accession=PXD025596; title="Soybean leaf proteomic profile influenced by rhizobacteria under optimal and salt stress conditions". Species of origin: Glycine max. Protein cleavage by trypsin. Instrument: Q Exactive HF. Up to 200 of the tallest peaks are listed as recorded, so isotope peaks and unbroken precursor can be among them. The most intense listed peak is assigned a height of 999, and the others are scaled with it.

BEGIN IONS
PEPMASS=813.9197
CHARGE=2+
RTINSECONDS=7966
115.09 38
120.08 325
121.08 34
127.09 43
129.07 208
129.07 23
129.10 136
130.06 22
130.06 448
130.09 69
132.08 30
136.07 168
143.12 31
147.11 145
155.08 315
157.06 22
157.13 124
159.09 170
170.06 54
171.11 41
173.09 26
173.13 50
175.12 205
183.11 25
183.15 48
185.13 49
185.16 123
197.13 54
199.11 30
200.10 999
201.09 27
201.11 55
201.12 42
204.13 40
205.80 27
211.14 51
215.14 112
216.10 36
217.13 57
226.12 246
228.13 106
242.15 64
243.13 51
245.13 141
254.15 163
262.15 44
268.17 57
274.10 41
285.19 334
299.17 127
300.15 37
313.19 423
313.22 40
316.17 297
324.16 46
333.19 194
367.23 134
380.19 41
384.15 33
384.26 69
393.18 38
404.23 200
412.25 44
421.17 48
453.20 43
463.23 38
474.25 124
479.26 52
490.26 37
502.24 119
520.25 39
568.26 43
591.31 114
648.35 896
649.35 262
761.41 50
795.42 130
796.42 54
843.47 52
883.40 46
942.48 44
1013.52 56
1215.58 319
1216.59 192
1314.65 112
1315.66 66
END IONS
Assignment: GAALVSDAFFPFAWK (very strong, 99%)
Modified residues: none | Calculated monoisotopic mass: 1625.8242 Da | Matched intensity: 61% | Neutral mass: 1625.825 Da | Residues the ladder does not order: G1-A2, S6-D7, P11-F12
Fragment annotation: 200.10 -> b3+; 648.35 -> y5+; 313.19 -> b4+; 285.19 -> a4+; 120.08 -> imm F; 1215.58 -> y10+; 316.17 -> y2-NH3+; 649.35 -> y5+ isotope; 129.07 -> b2+; 404.23 -> y3+; 333.19 -> y2+; 1216.59 -> y10+ isotope; 159.09 -> imm W; 147.11 -> y1+; 245.13 -> FP internal; 129.10 -> y1-H2O+; 795.42 -> y6+; 157.13 -> AL-CO internal; 502.24 -> PFAW internal; 1314.65 -> y11+; 130.09 -> y1-NH3+; 384.26 -> a5+; 1315.66 -> y11+ isotope; 217.13 -> FP-CO internal; 1013.52 -> y8+; 201.11 -> b3+ isotope; 185.13 -> AL internal; 421.17 -> SDAF internal; 942.48 -> y7+; 412.25 -> b5+; 274.10 -> SDA internal; 463.23 -> y7-NH3++; 121.08 -> imm F isotope